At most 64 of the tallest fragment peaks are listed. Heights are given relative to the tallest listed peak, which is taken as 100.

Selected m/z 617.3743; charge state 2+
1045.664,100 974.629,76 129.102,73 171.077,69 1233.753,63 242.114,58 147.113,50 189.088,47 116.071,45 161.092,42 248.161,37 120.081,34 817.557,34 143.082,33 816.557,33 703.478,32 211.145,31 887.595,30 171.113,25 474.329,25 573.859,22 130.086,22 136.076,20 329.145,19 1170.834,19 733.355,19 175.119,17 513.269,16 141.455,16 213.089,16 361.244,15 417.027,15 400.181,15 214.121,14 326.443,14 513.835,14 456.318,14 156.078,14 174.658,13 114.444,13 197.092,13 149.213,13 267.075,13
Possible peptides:
  STASALTKLLTK | 99%
PTMs: none
Elemental formula: C54H100N14O18
Theoretical neutral mass: 1232.7340 Da
Error: +0.0 ppm
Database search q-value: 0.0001
From protein: E3 ubiquitin-protein ligase HUWE1 (HUWE1, Q7Z6Z7)
Residues: 1100-1111
Measured neutral mass: 1232.734 Da
Matched peaks:
- y1-H2O, 129.102
- y1-NH3, 130.086
- y1, 147.113
- a2, 161.092
- b2-H2O, 171.077
- b2, 189.088
- b3-H2O, 242.114
- y2, 248.161
- b4-H2O, 329.145
- y3, 361.244
- b5-H2O, 400.181
- y4-H2O, 456.318
- y4, 474.329
- b6-H2O, 513.269
- y11^2+, 573.859
- y6, 703.478
- y7, 816.557
- y7 isotope, 817.557
- y8, 887.595
- y9, 974.629
- y10, 1045.664

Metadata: Taxon: Homo sapiens. Experimental condition: strain: HEK293T; material: cell lysate pulldown; extract: neutravidin affinity pulldown. For digestion, trypsin was used. Mass spectrometer used: Orbitrap Exploris 480. The software merged each recognised isotope cluster into one peak at charge 1.